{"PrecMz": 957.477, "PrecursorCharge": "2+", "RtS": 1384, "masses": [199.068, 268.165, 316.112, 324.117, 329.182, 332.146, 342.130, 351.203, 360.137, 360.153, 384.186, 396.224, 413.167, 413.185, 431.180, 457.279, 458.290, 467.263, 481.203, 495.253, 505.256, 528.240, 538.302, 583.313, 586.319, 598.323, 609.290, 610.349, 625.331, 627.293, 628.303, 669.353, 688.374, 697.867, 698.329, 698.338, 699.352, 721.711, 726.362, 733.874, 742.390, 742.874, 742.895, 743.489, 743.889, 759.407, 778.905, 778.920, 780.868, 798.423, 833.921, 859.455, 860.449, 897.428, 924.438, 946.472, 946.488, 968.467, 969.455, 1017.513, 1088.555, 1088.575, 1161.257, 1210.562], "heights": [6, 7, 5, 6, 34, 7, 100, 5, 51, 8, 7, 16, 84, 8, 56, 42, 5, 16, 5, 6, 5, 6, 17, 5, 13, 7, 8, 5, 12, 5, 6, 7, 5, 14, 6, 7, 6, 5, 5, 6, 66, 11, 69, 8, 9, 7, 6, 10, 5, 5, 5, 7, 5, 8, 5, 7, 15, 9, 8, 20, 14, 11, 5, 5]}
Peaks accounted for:
- 268.165: internal-APV
- 329.182: y4
- 332.146: a3
- 342.130: b3-H2O
- 360.137: b3
- 396.224: internal-PVAQ
- 413.167: b4-H2O
- 431.180: b4
- 457.279: y5
- 467.263: internal-PVAQA
- 528.240: b5
- 586.319: y6
- 609.290: b6-H2O
- 627.293: b6
- 669.353: y7-H2O
- 698.338: b7
- 733.874: y16-NH3++
- 742.390: y16++
- 742.895: y16++ 13C
- 859.455: y9
- 897.428: b9
- 946.488: y10
- 968.467: b10
- 1017.513: y11
- 1088.555: y12
- 1210.562: b13-NH3
Hits: {"(+42.01)-SETAPVAQAASTATEKPAAA": 0.99}
Elemental formula: C80H132N22O32 | Calculated monoisotopic mass: 1912.9378 Da | Intensity explained: 72% | Bonds covered: 12 of 19 | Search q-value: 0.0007 | Source protein: Histone H1.1 (H1-1, P43275) | Stretches of unproven order: S1-T3, T12-T14, P17-A20

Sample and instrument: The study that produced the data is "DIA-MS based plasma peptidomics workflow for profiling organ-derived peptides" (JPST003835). organism=Mus musculus. Sample details: material: plasma; extract: endogenous peptide extract. Protease digestion: not performed. Tandem mass spectra were obtained on timsTOF HT.